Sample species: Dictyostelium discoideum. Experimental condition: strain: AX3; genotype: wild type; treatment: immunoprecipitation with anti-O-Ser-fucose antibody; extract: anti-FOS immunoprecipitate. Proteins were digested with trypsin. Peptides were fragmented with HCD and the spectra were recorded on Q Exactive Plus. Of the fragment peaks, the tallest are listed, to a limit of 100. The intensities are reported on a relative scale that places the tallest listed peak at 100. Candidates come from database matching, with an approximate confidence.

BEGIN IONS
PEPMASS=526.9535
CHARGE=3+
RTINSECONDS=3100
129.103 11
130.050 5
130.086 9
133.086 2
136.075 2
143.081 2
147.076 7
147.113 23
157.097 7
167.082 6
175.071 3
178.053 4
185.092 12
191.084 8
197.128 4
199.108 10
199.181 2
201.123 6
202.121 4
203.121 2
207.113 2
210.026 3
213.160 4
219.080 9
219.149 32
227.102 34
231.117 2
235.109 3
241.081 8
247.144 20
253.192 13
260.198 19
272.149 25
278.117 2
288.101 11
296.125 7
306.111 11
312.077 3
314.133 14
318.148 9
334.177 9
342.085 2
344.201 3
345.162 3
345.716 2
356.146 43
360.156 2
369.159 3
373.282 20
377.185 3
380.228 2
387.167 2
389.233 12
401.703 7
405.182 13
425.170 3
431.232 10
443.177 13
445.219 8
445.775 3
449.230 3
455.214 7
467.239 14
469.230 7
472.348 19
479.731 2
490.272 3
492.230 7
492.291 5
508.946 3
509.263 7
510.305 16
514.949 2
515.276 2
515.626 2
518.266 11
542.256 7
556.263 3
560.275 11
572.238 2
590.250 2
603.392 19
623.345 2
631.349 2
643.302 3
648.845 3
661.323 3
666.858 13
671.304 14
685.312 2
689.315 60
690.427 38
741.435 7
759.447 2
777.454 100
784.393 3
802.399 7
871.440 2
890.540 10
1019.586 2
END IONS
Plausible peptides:
1. VFSPEEISSMVLLK | secure
PTMs: none | Chemical formula: C72H119N15O22S | Calculated mass: 1577.8375 Da | Precursor error: +0.8 ppm | Intensity explained: 77% | Bonds covered: 12 of 13 | Protein: Heat shock cognate 70 kDa protein 1 (hspB, P36415) | Protein's organism: Dictyostelium discoideum | Precursor neutral mass: 1577.839 Da
Ion assignments: y1-H2O (129.103), y1-NH3 (130.086), int. SS-CO (147.076), y1 (147.113), int. SP-CO (157.097), int. SP-H2O (167.082), int. SS (175.071), int. SP (185.092), int. SM-CO (191.084), int. PE-CO (199.108), int. IS (201.123), int. MV-CO (203.121), int. FS-CO (207.113), int. VL (213.160), int. SM (219.080), a2 (219.149), int. PE (227.102), int. MV (231.117), int. FS (235.109), b2 (247.144), y2 (260.198), int. SSM-H2O (288.101), int. SPE-H2O (296.125), int. SSM (306.111), int. SPE (314.133), int. SMV (318.148), b3 (334.177), int. MVL (344.201), y6^2+ (345.716), int. PEE (356.146), y3 (373.282), y7-H2O^2+ (380.228), y7^2+ (389.233), int. SSMV (405.182), b4 (431.232), int. SPEE (443.177), y8^2+ (445.775), int. PEEI (469.230), y4 (472.348), b5-H2O (542.256), int. PEEIS (556.263), b5 (560.275), y5 (603.392), y11^2+ (623.345), a6 (661.323), y12^2+ (666.858), b6-H2O (671.304), b6 (689.315), y6 (690.427), y7-H2O (759.447), y7 (777.454), b7-H2O (784.393), b7 (802.399), y8 (890.540), y9 (1019.586)